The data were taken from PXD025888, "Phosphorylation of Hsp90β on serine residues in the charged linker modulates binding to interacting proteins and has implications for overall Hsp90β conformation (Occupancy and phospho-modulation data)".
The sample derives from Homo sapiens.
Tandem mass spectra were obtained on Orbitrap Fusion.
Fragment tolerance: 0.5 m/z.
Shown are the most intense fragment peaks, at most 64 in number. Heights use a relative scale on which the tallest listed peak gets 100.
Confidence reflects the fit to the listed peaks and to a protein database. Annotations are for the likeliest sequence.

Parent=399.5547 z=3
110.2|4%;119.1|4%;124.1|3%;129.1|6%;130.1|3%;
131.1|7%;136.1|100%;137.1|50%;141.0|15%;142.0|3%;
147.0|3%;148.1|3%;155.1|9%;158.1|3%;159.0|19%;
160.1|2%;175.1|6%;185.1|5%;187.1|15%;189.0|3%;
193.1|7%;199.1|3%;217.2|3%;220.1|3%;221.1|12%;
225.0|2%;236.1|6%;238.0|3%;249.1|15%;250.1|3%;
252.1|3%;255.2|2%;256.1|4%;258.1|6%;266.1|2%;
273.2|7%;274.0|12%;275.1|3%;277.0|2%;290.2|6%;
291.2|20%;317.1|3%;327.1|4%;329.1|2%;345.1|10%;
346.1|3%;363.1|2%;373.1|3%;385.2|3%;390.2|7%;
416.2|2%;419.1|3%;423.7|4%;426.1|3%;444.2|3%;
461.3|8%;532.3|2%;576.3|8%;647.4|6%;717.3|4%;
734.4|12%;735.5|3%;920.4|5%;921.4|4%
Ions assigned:
  155.1 y1 +K[Label:13C(6)15N(2)]
  291.2 y2 +K[Label:13C(6)15N(2)]
  390.2 y3 +V
  461.3 y4 +A
  576.3 y5 +D
  647.4 y6 +A
  734.4 y7 +S
  920.4 y9 +GE
  277.0 b2 +IY
  273.2 y2-H2O
  249.1 a2
  136.1 immonium Y
  735.5 y7 iso1
Proposed peptides:
* IYGESADAVK[Label:13C(6)15N(2)]K[Label:13C(6)15N(2)] | 99%
Modified residues: a heavy SILAC label on K10 and a heavy SILAC label on K11
Molecular formula: C40[13C]12H85N9[15N]4O18
Intensity explained: 41%
Bond coverage: 8 of 10